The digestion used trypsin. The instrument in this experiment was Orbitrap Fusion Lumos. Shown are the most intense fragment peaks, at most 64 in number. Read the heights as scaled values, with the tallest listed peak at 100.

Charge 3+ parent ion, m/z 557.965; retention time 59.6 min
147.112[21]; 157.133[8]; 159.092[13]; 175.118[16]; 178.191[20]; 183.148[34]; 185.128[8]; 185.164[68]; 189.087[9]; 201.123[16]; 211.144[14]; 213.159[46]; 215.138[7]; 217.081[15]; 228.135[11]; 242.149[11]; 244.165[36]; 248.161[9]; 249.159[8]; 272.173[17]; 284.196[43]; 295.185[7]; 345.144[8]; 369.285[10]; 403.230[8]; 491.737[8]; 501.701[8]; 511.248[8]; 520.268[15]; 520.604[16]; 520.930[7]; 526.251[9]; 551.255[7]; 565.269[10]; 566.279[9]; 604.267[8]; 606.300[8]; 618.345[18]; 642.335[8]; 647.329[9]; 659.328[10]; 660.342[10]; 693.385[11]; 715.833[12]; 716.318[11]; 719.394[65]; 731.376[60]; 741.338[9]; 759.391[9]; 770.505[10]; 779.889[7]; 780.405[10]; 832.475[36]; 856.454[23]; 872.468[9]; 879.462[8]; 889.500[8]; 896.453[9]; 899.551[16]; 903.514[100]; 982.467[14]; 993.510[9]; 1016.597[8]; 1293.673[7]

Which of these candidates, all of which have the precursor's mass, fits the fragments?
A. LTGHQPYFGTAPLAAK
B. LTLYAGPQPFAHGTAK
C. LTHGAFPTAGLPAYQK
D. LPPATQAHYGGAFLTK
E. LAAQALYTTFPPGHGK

LPPATQAHYGGAFLTK (D). Match counts for b and y ions: 3 for A, 4 for B, 4 for C, 10 for D and 3 for E.

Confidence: firm, 99%
Matched peaks:
ion	m/z
y1	147.112
a2	183.148
b2	211.144
y2	248.161
y15+++	520.268
y15+++ 13C	520.604
y12++	647.329
y7	693.385
y14++	731.376
y15++	779.889
y8	856.454
y9	993.510
y12	1293.673
Likely also present: VLAITSSSIPK, charge 2, m/z 558.34; its peaks: b2 213.159, y2 244.165, b3 284.196, y6 618.345, y7 719.394, y8 832.475, y9 903.514, y10 1016.597